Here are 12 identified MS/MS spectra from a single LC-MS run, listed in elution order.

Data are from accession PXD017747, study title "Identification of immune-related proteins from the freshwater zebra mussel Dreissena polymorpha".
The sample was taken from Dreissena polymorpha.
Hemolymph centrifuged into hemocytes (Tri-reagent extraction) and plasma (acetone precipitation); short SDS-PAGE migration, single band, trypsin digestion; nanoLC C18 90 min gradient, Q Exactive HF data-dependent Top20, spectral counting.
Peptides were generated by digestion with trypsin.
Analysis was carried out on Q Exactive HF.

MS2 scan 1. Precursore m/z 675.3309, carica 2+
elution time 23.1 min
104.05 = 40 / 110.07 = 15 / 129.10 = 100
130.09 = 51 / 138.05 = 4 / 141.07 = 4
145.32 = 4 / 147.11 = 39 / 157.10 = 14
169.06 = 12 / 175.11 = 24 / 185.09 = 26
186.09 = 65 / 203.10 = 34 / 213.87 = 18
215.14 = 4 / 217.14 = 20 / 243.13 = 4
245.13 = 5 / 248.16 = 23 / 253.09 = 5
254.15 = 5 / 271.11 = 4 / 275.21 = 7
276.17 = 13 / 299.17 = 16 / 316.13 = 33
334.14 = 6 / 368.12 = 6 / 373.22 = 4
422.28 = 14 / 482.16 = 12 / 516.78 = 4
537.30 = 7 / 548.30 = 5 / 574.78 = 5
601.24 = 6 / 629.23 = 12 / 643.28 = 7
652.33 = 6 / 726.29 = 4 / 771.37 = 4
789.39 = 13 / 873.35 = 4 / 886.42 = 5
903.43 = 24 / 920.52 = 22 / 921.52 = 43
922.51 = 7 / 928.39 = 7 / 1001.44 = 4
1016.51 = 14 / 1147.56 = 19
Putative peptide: TTMINHDDFKK, 99%
Chemical formula: C58H92N16O19S | Calculated mass: 1348.6445 Da | Intensity explained: 64% | Residues whose order the peaks leave open: none
Annotated peaks: 104.05 imm(M) | 110.07 imm(H) | 129.10 y1-H2O+ | 130.09 y1-NH3+ | 147.11 y1+ | 175.11 a2+ | 185.09 b2-H2O+ | 203.10 b2+ | 217.14 internal MI-CO | 245.13 internal MI | 253.09 internal HD | 275.21 y2+ | 276.17 internal FK | 316.13 b3-H2O+ | 334.14 b3+ | 368.12 internal HDD | 422.28 y3+ | 482.16 internal NHDD | 537.30 y4+ | 652.33 y5+ | 771.37 y6-H2O+ | 789.39 y6+ | 903.43 y7+ | 928.39 b8+ | 1016.51 y8+ | 1147.56 y9+

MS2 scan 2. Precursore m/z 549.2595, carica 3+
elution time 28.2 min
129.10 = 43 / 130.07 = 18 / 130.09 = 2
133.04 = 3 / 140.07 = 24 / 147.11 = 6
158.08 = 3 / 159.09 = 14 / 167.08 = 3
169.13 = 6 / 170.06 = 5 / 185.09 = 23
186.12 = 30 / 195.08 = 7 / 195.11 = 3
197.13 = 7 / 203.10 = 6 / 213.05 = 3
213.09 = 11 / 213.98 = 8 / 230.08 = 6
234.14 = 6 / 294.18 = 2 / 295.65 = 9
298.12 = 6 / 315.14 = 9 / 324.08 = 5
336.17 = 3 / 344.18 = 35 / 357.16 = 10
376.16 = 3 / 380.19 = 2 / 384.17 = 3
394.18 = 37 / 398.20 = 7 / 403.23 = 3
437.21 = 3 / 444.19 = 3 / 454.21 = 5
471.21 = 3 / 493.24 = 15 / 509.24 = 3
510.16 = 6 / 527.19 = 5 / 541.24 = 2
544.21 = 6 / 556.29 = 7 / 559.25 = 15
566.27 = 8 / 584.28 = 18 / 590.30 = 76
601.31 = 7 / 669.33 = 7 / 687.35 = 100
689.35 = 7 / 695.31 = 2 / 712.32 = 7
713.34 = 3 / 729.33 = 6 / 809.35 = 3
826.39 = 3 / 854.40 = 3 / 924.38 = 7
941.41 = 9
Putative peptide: ETGKWQNDPPVC[Carbamidomethyl]SK, 90%
Chemical formula: C70H108N20O24S | Calculated mass: 1644.7566 Da | Intensity explained: 70% | Residues whose order the peaks leave open: E1-D8
Annotated peaks: 129.10 y1-H2O+ | 130.09 y1-NH3+ | 133.04 imm(C(cam)) | 147.11 y1+ | 159.09 imm(W) | 169.13 internal PV-CO | 186.12 internal GK | 195.11 internal PP | 197.13 internal PV | 203.10 a2+ | 213.09 b2-H2O+ | 230.08 internal ND | 234.14 y2+ | 294.18 internal PPV | 295.65 y5++ | 315.14 internal WQ | 344.18 y6++ | 357.16 internal PVC[Carbamidomethyl] | 376.16 y3-H2O+ | 394.18 y3+ | 398.20 b4-H2O+ | 444.19 internal PVC[Carbamidomethyl]S | 454.21 internal PPVC[Carbamidomethyl] | 471.21 b8-H2O++ | 493.24 y4+ | 541.24 internal PPVC[Carbamidomethyl]S | 544.21 internal WQND | 584.28 b5-H2O+ | 590.30 y5+ | 669.33 y6-H2O+ | 687.35 y6+ | 941.41 b8-H2O+

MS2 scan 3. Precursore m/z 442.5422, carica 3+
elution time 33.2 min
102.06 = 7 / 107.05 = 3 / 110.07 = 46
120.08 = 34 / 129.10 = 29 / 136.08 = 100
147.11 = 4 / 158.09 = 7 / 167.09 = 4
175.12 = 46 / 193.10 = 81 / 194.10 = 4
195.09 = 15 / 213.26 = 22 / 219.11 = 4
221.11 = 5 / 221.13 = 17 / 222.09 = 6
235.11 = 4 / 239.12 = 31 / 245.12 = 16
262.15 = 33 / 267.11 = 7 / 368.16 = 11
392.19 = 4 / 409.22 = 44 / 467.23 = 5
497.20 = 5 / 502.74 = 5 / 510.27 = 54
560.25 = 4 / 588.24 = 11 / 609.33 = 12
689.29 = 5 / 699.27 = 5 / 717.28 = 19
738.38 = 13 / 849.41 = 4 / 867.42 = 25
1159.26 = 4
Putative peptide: GYTHEEVTFSR, 99%
Chemical formula: C58H84N16O20 | Calculated mass: 1324.6048 Da | Intensity explained: 83% | Residues whose order the peaks leave open: G1-T3
Annotated peaks: 102.06 imm(E) | 110.07 imm(H) | 120.08 imm(F) | 136.08 imm(Y) | 158.09 y1-NH3+ | 175.12 y1+ | 193.10 a2+ | 235.11 internal FS | 239.12 internal TH | 245.12 y2-NH3+ | 262.15 y2+ | 267.11 internal HE | 368.16 internal THE | 392.19 y3-NH3+ | 409.22 y3+ | 497.20 internal THEE | 502.74 y8++ | 510.27 y4+ | 588.24 b5+ | 609.33 y5+ | 689.29 a6+ | 699.27 b6-H2O+ | 717.28 b6+ | 738.38 y6+ | 849.41 y7-H2O+ | 867.42 y7+

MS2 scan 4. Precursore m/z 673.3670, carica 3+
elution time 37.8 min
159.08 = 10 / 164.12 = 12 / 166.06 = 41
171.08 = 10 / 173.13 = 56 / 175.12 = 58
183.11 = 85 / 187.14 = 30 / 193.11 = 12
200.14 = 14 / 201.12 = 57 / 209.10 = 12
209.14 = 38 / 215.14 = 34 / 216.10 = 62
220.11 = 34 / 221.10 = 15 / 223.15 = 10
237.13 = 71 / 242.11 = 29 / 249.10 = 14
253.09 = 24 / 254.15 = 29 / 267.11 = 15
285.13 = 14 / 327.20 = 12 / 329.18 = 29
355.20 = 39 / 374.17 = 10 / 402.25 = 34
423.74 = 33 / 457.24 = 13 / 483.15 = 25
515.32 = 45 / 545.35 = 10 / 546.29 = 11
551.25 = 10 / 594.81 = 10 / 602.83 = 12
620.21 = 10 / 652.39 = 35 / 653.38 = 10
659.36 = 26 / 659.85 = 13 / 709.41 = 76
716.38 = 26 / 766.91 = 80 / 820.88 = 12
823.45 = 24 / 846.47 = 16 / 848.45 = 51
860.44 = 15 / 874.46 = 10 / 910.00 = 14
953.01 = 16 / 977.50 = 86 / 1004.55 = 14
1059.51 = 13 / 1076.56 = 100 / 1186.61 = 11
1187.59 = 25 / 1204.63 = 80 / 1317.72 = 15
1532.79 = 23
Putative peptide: LSATITNIQVESSENKRK, 99%
Chemical formula: C84H148N26O31 | Calculated mass: 2017.0804 Da | Intensity explained: 55% | Residues whose order the peaks leave open: A3-T4, S12-E14, N15-K18
Annotated peaks: 159.08 internal SA | 173.13 a2+ | 183.11 b2-H2O+ | 187.14 internal TI-CO | 201.12 b2+ | 215.14 internal TI | 216.10 internal TN | 254.15 b3-H2O+ | 329.18 y5-NH3++ | 355.20 b4-H2O+ | 457.24 internal TNIQ | 545.35 y4+ | 602.83 y10++ | 659.36 y11++ | 716.38 y12++ | 766.91 y13++ | 823.45 y14++ | 848.45 y7+ | 953.01 y17++ | 977.50 y8+ | 1076.56 y9+ | 1186.61 y10-H2O+ | 1187.59 y10-NH3+ | 1204.63 y10+ | 1317.72 y11+ | 1532.79 y13+

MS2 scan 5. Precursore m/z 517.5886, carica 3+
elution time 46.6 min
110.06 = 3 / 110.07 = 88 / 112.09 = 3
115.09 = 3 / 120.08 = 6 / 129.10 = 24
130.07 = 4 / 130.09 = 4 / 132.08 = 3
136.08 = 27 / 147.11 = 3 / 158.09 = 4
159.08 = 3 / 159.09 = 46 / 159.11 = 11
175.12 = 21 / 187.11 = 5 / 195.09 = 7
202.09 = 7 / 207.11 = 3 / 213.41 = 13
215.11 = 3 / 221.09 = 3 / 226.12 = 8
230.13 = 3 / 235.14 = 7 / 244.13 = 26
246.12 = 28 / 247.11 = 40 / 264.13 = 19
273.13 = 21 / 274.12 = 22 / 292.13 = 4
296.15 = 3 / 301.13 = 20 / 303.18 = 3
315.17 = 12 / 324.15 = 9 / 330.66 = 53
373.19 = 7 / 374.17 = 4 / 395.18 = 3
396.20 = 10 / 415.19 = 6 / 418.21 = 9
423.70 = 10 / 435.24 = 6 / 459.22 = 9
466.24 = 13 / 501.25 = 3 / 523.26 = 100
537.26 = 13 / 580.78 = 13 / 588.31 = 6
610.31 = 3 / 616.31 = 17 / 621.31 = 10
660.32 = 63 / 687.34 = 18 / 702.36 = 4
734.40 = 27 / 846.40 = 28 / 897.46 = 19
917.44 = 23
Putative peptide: QYVSGVAWHGYAGR, 99%
Chemical formula: C71H99N21O19 | Calculated mass: 1549.7426 Da | Intensity explained: 72% | Residues whose order the peaks leave open: Q1-Y2, G5-V6, A12-G13
Annotated peaks: 110.07 imm(H) | 112.09 imm(R-NH3) | 136.08 imm(Y) | 158.09 y1-NH3+ | 159.09 imm(W) | 159.11 internal VS-CO | 175.12 y1+ | 187.11 internal VS | 195.09 internal HG | 215.11 y2-NH3+ | 221.09 internal GY | 226.12 internal VSG-H2O | 244.13 internal VSG | 264.13 a2+ | 274.12 b2-H2O+ | 292.13 b2+ | 296.15 internal WH-CO | 303.18 y3+ | 315.17 internal SGVA | 324.15 internal WH | 330.66 y6++ | 373.19 b3-H2O+ | 374.17 b3-NH3+ | 395.18 internal AWH | 415.19 y7-NH3++ | 423.70 y7++ | 459.22 y8++ | 466.24 y4+ | 523.26 y5+ | 537.26 y10++ | 580.78 y11++ | 616.31 b6-H2O+ | 621.31 y12-H2O++ | 660.32 y6+ | 687.34 b7-H2O+ | 846.40 y7+ | 917.44 y8+

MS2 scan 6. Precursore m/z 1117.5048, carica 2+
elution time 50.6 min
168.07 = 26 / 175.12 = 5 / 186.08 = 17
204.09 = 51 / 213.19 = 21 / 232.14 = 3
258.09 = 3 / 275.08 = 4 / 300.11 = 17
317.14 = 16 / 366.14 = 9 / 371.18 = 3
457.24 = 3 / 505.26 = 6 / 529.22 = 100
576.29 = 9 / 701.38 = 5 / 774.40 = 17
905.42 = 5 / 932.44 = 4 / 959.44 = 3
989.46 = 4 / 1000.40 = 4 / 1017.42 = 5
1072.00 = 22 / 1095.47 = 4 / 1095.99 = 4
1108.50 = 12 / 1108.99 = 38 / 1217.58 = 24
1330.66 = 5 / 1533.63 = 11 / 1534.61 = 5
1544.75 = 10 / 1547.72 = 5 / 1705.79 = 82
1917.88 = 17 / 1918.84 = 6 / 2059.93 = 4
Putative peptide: C[Carbamidomethyl]RPDGTGC[Carbamidomethyl]LPSTC[Carbamidomethyl]APC[Carbamidomethyl]LVGR, 90%
Chemical formula: C88H148N30O30S4 | Calculated mass: 2232.9860 Da | Intensity explained: 62% | Residues whose order the peaks leave open: C1-R2, P3-D4, G5-T6, G7-C8, P10-T12, C13-A14, P15-V18
Annotated peaks: 175.12 y1+ | 232.14 y2+ | 258.09 internal PC[Carbamidomethyl] | 300.11 b2-NH3+ | 317.14 b2+ | 371.18 internal C[Carbamidomethyl]LP | 529.22 b4+ | 701.38 y6+ | 932.44 y8+ | 959.44 y18++ | 1000.40 b9-NH3+ | 1017.42 b9+ | 1108.50 prec-H2O++ | 1108.99 prec-NH3++ | 1217.58 y11+ | 1330.66 y12+ | 1533.63 b14+ | 1547.72 y14+ | 1705.79 y16+ | 1917.88 y18+

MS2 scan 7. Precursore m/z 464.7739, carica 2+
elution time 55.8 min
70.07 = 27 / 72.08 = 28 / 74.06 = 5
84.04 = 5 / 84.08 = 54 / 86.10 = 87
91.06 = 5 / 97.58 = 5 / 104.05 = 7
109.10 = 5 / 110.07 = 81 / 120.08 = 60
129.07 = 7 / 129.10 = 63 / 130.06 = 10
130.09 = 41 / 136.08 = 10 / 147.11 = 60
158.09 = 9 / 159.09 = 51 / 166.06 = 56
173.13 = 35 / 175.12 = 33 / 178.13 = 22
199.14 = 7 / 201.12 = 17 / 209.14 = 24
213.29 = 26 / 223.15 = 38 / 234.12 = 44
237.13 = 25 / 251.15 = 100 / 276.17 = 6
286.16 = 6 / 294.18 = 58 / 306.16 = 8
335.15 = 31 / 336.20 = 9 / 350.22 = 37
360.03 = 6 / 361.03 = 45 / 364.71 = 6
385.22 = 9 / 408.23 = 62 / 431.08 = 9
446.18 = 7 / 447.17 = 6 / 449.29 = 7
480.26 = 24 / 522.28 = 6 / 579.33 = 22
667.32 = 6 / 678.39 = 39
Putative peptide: LHVVWFK, 99%
Chemical formula: C48H69N11O8 | Calculated mass: 927.5331 Da | Intensity explained: 69% | Residues whose order the peaks leave open: none
Annotated peaks: 72.08 imm(V) | 84.08 imm(K-NH3) | 86.10 imm(L/I) | 110.07 imm(H) | 120.08 imm(F) | 129.10 y1-H2O+ | 130.09 y1-NH3+ | 147.11 y1+ | 159.09 imm(W) | 199.14 internal VV | 209.14 internal HV-CO | 223.15 a2+ | 237.13 internal HV | 251.15 b2+ | 276.17 y2-H2O+ | 286.16 internal VW | 294.18 y2+ | 336.20 internal HVV | 350.22 b3+ | 385.22 internal VVW | 408.23 y6++ | 449.29 b4+ | 480.26 y3+ | 522.28 internal HVVW | 579.33 y4+ | 678.39 y5+

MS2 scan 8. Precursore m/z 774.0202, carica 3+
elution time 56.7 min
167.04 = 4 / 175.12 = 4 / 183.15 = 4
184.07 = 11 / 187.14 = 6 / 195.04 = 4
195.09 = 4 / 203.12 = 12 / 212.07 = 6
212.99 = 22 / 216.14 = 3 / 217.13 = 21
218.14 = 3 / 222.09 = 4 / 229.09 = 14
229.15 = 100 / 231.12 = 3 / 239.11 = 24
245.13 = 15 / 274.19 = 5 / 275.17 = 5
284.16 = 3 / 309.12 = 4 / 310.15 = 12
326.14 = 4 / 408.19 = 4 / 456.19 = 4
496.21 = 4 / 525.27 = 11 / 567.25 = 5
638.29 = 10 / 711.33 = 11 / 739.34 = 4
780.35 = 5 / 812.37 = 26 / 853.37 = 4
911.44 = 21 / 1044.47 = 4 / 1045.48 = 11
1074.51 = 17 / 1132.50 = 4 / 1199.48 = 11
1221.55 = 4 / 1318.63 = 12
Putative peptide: THAGEAATNAC[Carbamidomethyl]DPLSHQGC[Carbamidomethyl]IPL, 90%
Chemical formula: C95H150N30O34S2 | Calculated mass: 2319.0372 Da | Intensity explained: 42% | Residues whose order the peaks leave open: T1-H2, G4-E5, A10-D12, P13-L14, S15-I20, P21-L22
Annotated peaks: 229.15 y2+ | 239.11 b2+ | 310.15 b3+ | 496.21 b5+ | 567.25 b6+ | 638.29 b7+ | 739.34 b8+ | 853.37 b9+ | 911.44 y8+ | 1199.48 b12+
Likely interfering peptide: NNPFYVTGESYAGK (2+), giving 229.09 b2+ | 275.17 y3+ | 326.14 b3+ | 525.27 y5+ | 711.33 y7+ | 812.37 y8+ | 1074.51 y10+ | 1318.63 y12+

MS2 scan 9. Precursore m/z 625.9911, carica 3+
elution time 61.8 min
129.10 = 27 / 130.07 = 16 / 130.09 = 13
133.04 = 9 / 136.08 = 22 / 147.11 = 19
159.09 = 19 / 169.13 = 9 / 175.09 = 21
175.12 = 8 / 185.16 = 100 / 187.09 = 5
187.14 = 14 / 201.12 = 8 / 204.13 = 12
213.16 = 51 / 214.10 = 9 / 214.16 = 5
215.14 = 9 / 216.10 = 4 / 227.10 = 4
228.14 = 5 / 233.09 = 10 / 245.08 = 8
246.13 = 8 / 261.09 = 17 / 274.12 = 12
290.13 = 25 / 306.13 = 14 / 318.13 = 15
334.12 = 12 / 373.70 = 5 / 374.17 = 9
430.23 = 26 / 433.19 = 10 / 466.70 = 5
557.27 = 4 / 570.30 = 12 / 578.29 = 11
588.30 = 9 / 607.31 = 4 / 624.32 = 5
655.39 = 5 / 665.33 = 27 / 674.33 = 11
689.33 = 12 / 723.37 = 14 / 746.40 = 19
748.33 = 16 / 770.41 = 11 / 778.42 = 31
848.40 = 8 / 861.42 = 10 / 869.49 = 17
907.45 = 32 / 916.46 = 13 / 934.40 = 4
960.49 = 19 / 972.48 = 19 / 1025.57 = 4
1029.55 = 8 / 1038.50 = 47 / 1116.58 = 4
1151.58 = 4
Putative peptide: VIYDEVQLNLGNAYHK, 90%
Chemical formula: C85H130N22O26 | Calculated mass: 1874.9527 Da | Intensity explained: 30% | Residues whose order the peaks leave open: V1-I2, Y3-Q7, N9-L10, G11-H15
Annotated peaks: 129.10 y1-H2O+ | 130.09 y1-NH3+ | 136.08 imm(Y) | 147.11 y1+ | 185.16 a2+ | 213.16 b2+ | 689.33 y6+ | 916.46 y8+ | 960.49 b8+ | 1029.55 y9+
Likely interfering peptide: VLMELSGC[Carbamidomethyl]TLK (2+), giving 665.33 y6+ | 778.42 y7+ | 907.45 y8+ | 1038.50 y9+ | 1151.58 y10+

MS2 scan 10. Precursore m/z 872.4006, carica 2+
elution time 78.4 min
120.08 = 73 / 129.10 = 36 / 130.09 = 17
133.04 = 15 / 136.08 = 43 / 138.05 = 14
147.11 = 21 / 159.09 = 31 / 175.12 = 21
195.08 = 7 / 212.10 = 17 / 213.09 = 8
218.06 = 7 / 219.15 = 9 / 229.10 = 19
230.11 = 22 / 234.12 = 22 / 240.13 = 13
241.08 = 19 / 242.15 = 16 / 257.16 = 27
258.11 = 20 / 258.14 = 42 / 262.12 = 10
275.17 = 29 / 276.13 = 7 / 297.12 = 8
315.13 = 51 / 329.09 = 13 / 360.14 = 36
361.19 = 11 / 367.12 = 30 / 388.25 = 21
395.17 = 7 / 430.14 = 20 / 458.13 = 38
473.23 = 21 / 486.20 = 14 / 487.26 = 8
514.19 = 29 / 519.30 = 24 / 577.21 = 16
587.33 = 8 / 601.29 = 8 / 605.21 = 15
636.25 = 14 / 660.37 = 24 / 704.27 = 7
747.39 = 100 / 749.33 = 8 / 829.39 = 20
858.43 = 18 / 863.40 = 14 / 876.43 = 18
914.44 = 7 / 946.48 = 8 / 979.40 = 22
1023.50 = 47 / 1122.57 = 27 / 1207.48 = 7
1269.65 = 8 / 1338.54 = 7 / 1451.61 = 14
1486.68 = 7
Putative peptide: QEGC[Carbamidomethyl]FVFEPMMIQK, 99%
Chemical formula: C77H118N18O22S3 | Calculated mass: 1742.7830 Da | Intensity explained: 64% | Residues whose order the peaks leave open: Q1-E2, C4-F5, P9-M10
Annotated peaks: 120.08 imm(F) | 129.10 y1-H2O+ | 130.09 y1-NH3+ | 133.04 imm(C(cam)) | 147.11 y1+ | 218.06 internal GC[Carbamidomethyl] | 229.10 internal PM | 230.11 a2+ | 241.08 b2-NH3+ | 242.15 internal IQ | 257.16 y2-H2O+ | 258.11 b2+ | 258.14 y2-NH3+ | 275.17 y2+ | 297.12 b3-H2O+ | 315.13 b3+ | 360.14 internal PMM | 388.25 y3+ | 458.13 b4-NH3+ | 473.23 internal PMMI | 519.30 y4+ | 601.29 internal PMMIQ | 605.21 b5-NH3+ | 704.27 b6-NH3+ | 747.39 y6+ | 876.43 y7+ | 979.40 b8-H2O+ | 1023.50 y8+ | 1122.57 y9+ | 1207.48 b10-H2O+ | 1338.54 b11-H2O+ | 1451.61 b12-H2O+ | 1486.68 y12+

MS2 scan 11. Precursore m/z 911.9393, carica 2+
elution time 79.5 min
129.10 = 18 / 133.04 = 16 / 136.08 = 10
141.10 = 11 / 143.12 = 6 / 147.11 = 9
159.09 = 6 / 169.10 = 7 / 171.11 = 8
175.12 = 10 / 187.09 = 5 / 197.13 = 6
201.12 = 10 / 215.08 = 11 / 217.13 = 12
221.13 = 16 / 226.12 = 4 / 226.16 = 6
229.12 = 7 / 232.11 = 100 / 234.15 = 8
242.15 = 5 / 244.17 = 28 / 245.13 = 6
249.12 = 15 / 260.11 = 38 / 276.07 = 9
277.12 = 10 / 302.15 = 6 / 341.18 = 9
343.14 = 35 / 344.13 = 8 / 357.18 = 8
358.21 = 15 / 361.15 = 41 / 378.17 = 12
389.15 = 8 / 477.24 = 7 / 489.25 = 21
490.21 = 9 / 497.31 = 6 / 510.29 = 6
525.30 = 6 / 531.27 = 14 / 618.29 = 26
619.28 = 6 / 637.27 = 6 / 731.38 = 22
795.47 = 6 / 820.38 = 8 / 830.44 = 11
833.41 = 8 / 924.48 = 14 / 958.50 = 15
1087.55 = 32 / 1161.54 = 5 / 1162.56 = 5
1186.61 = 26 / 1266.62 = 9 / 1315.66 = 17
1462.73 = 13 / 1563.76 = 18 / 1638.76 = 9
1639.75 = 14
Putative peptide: C[Carbamidomethyl]VTFEVEQVIEMNPK, 99%
Chemical formula: C79H127N19O26S2 | Calculated mass: 1821.8641 Da | Intensity explained: 70% | Residues whose order the peaks leave open: C1-V2
Annotated peaks: 129.10 y1-H2O+ | 133.04 a1+ | 147.11 y1+ | 201.12 internal VT | 221.13 internal TF-CO | 226.16 y2-H2O+ | 229.12 internal EV | 232.11 a2+ | 244.17 y2+ | 249.12 internal TF | 260.11 b2+ | 277.12 internal FE | 341.18 y3-NH3+ | 343.14 b3-H2O+ | 357.18 internal VEQ | 358.21 y3+ | 361.15 b3+ | 378.17 internal TFE | 477.24 internal VTFE | 489.25 y4+ | 490.21 b4-H2O+ | 618.29 y5+ | 637.27 b5+ | 731.38 y6+ | 830.44 y7+ | 958.50 y8+ | 1087.55 y9+ | 1186.61 y10+ | 1315.66 y11+ | 1462.73 y12+ | 1563.76 y13+

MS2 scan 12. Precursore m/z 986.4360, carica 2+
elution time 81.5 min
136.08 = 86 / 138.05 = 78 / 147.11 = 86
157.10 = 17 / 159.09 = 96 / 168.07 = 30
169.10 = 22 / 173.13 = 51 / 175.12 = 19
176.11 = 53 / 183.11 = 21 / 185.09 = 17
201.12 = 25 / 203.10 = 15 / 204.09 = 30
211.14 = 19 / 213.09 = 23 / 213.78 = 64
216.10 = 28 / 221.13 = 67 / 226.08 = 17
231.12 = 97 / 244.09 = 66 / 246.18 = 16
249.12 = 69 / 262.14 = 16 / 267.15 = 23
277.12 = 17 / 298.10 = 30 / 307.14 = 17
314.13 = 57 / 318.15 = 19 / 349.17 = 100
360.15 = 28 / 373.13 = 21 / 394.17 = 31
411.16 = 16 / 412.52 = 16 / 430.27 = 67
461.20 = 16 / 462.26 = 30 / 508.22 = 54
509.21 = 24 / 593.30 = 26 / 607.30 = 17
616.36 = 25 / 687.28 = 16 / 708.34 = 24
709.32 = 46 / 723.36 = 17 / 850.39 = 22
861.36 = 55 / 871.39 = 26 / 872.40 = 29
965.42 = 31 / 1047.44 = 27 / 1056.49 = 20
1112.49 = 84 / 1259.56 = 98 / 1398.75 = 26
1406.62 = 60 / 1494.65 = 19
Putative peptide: FTETSFFFDEQMISDK, 99%
Chemical formula: C90H126N18O30S | Calculated mass: 1970.8608 Da | Intensity explained: 35% | Residues whose order the peaks leave open: F1-T2, E3-S5, E10-Q11
Annotated peaks: 147.11 y1+ | 221.13 a2+ | 231.12 b2-H2O+ | 249.12 b2+ | 262.14 y2+ | 349.17 y3+ | 360.15 b3-H2O+ | 461.20 b4-H2O+ | 462.26 y4+ | 593.30 y5+ | 850.39 y7+ | 965.42 y8+ | 1112.49 y9+ | 1259.56 y10+ | 1406.62 y11+